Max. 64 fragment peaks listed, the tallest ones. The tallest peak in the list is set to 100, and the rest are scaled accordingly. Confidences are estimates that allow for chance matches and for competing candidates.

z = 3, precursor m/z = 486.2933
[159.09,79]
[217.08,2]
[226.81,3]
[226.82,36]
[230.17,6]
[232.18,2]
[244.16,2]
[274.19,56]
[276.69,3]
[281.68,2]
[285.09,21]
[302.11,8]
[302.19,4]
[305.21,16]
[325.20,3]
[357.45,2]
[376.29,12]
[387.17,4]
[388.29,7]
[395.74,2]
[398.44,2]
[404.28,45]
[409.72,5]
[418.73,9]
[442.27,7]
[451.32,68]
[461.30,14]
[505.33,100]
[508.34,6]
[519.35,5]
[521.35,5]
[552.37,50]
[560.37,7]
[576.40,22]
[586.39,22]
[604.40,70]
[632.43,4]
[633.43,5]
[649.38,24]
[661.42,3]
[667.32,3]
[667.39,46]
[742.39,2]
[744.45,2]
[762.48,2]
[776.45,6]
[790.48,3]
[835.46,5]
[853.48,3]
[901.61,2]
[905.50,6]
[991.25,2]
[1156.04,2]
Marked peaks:
- y1, 451.32
- y2, 552.37
- y2++, 276.69
- y3, 667.39
- y4, 853.48
- b1, 404.28
- b2, 505.33
- b3, 604.40
- b4, 790.48
- b5, 905.50
- y3-H2O, 649.38
- y3-H2O++, 325.20
- y4-H2O, 835.46
- y4-NH3++, 418.73
- b3-H2O, 586.39
- a1, 376.29
- a3, 576.40
- a4, 762.48
- internal DT, 217.08
- internal WD, 302.11
- immonium W, 159.09
- cleaved tag, 305.21
Proposed sequence: (+304.21)-VTVWDTK(+304.21)
Match probability: 99%
Also possible: none in contention
Mods: a TMTpro tag on the N-terminus and a TMTpro tag on K7; Matched intensity: 72%; Bond coverage: 6 of 6; Source protein: Aminopeptidase (B9G79_06505, A0A1Z3N6X9); Organism: Bdellovibrio bacteriovorus; Residues whose order the peaks leave open: none

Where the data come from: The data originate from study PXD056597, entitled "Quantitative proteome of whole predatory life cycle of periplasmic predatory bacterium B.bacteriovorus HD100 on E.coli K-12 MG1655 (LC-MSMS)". Species sampled: Bdellovibrio bacteriovorus HD100. Experimental condition: strain: HD100 and K-12 MG1655; material: cell pellet; genotype: wild type; medium: Ca/HEPES buffer. The peptides come from proteins digested with trypsin. Analysis was carried out on Orbitrap Fusion Lumos.